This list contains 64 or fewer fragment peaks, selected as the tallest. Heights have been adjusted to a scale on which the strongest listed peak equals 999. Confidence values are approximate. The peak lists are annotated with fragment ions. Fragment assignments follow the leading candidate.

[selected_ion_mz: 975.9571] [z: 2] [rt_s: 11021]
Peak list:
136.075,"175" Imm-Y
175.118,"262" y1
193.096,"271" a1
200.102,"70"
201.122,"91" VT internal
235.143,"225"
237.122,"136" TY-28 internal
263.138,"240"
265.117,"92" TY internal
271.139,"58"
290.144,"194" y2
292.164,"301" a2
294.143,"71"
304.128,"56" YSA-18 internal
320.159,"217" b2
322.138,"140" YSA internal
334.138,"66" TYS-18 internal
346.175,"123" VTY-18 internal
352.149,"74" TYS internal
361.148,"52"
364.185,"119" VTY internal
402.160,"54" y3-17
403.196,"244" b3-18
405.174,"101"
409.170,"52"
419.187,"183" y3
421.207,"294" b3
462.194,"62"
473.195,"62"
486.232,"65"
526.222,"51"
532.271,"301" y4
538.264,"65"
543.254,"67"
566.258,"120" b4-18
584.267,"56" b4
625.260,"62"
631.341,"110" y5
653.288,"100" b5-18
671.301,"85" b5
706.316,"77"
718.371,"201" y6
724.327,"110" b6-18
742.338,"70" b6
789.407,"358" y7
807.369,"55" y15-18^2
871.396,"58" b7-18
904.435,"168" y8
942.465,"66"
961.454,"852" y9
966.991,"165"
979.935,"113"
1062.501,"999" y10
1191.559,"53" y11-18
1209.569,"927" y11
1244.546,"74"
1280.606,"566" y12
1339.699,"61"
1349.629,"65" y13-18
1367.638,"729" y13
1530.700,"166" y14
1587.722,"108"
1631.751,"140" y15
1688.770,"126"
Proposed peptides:
- [Carbamidomethyl]-YVTYSAFTGDASVLEDR	60%
Observed mass: 1949.900 Da

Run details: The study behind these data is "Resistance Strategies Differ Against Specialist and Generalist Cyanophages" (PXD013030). Sample conditions: organism: Synechococcus; treatment: cyanophage infection. Cleaved with trypsin. Instrument and fragmentation method: Q Exactive, HCD.